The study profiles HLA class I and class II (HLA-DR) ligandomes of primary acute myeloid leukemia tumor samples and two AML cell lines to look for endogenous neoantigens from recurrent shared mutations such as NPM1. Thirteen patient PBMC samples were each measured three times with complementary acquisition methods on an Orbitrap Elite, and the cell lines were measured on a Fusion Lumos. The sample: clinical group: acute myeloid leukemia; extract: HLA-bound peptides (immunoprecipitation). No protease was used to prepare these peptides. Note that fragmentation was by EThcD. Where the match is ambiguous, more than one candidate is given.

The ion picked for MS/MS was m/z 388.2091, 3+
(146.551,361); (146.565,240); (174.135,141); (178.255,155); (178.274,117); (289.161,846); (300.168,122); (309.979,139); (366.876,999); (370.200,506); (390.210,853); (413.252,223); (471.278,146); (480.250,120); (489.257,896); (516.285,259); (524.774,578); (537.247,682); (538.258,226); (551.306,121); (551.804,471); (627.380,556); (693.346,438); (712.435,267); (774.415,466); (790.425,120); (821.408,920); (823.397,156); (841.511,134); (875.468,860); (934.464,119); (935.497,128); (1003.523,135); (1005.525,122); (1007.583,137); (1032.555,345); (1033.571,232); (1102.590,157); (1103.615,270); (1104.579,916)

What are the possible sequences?
  DRTM(ox)RQRAL (confidence 99%)

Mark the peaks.
m/z 289.161: c2
m/z 366.876: prec-CH4SO(3+)
m/z 390.210: c3
m/z 471.278: z4
m/z 489.257: c7(2+)
m/z 516.285: z8(2+)
m/z 524.774: c8(2+)
m/z 537.247: c4
m/z 627.380: z5
m/z 693.346: c5
m/z 774.415: z6
m/z 821.408: c6
m/z 875.468: z7

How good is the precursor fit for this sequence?
From the calculated m/z, 388.2085, an error of +1.5 ppm follows.